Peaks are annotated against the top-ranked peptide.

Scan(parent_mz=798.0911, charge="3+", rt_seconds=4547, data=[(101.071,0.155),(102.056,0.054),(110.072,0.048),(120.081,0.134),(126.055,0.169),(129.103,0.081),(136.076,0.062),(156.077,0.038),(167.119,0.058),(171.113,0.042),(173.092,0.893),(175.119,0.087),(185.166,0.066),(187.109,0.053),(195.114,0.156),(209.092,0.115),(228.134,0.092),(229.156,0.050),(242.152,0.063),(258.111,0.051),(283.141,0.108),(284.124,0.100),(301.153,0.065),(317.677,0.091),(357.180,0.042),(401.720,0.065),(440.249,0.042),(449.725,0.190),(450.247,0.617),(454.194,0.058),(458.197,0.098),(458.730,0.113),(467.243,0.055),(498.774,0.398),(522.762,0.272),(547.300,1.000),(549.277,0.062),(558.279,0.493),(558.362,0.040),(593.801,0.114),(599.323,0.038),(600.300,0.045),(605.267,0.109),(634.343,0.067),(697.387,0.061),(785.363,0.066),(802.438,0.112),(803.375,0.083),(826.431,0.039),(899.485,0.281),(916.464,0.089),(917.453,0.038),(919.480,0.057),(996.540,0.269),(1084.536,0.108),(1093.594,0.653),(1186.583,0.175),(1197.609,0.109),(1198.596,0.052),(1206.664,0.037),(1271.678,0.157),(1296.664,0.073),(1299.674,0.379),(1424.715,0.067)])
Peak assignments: 101.071 imm. Q, 102.056 imm. E, 110.072 imm. H, 120.081 imm. F, 167.119 internal PP-CO, 175.119 y1, 195.114 internal PP, 242.152 internal LQ, 317.677 y5++, 401.720 y7++, 440.249 internal PTLQ, 449.725 b8-H2O++, 450.247 y8++, 458.197 b4, 458.730 b8++, 498.774 y9++, 522.762 b9++, 547.300 y10++, 549.277 b10-H2O++, 558.279 b10++, 593.801 b11++, 605.267 b5, 634.343 y5, 785.363 b7-H2O, 802.438 y7, 803.375 b7, 899.485 y8, 916.464 b8, 919.480 b18-H2O++, 996.540 y9, 1093.594 y10, 1186.583 b11, 1271.678 a12, 1299.674 b12
Proposed peptide: RGEDFPTLQAALPPPPAPPQHR [0.99]
Monoisotopic mass: 2391.2448 Da
Backbone bonds with an ion: 13 of 21
Measured neutral mass: 2391.251 Da
Cleavage: one end was not made by the enzyme

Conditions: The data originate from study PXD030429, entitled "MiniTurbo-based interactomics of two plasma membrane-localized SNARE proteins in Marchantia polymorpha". The sample was obtained from Marchantia polymorpha. The peptides come from proteins digested with trypsin. Run on Q Exactive, fragmented with HCD.